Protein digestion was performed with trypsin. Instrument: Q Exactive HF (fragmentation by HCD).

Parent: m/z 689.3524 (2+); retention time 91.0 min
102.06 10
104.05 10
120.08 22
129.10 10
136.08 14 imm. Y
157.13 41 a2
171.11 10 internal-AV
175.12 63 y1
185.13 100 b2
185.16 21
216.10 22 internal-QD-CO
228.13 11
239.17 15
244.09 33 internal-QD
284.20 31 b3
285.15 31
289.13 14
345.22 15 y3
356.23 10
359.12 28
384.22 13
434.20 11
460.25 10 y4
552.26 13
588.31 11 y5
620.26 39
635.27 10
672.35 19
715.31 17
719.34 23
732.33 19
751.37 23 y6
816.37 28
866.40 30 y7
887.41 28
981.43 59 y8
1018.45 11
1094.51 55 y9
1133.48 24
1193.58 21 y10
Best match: IAVLDDYQDAVR
Confidence: confident
Molecular formula: C60H96N16O21
Theoretical neutral mass: 1376.6936 Da
Precursor error: -2.4 ppm
Matched intensity: 55%
Backbone bonds with an ion: 9 of 11
Measured neutral mass: 1376.690 Da
Order taken from the database: I1-A2, A10-V11